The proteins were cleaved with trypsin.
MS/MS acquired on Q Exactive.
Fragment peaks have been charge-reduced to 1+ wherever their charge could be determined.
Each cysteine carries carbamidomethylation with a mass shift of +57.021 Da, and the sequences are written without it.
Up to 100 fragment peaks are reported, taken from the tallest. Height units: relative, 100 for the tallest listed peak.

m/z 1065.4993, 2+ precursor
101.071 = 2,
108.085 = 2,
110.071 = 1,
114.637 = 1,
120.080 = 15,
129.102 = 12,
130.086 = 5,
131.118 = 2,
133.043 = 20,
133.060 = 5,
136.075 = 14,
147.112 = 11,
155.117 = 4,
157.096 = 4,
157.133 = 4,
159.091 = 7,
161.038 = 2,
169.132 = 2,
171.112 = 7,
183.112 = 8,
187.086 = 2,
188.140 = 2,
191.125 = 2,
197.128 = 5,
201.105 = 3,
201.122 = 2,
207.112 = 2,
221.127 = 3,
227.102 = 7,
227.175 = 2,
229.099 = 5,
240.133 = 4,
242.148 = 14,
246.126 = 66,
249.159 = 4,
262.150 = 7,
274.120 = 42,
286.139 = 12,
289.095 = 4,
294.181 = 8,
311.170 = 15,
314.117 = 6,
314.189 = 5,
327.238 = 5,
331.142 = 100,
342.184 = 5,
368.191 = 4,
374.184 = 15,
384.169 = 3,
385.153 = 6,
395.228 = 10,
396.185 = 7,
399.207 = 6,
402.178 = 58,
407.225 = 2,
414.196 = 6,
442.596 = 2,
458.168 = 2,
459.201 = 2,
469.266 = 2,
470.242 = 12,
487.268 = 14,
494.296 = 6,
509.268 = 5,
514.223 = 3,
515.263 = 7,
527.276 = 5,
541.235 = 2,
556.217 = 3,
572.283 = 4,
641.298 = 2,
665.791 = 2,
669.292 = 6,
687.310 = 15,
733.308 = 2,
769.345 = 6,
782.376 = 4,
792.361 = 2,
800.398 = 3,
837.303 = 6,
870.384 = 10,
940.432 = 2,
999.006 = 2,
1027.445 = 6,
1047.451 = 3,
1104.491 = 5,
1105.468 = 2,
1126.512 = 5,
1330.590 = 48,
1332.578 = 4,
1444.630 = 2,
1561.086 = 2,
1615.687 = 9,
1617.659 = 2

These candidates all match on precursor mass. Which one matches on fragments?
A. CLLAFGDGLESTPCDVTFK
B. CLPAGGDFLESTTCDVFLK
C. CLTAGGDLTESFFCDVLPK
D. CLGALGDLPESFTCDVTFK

D, peptide CLGALGDLPESFTCDVTFK.

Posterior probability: 99%
Ions assigned: {"120.08": "Imm-F", "129.10": "y1-H2O+", "130.09": "y1-NH3+", "133.04": "a1+", "147.11": "y1+", "171.11": "internal LG", "183.11": "internal VT-H2O", "201.12": "internal VT", "227.10": "internal PE", "242.15": "internal LGA", "246.13": "a2+", "274.12": "b2+", "286.14": "internal LGD", "294.18": "y2+", "331.14": "b3+", "374.18": "a4+", "384.17": "b4-H2O+", "395.23": "y3+", "402.18": "b4+", "487.27": "a5+", "494.30": "y4+", "515.26": "b5+", "572.28": "b6+", "687.31": "b7+", "769.35": "y6+", "782.38": "b8-H2O+", "800.40": "b8+", "1104.49": "y9+", "1330.59": "y11+"}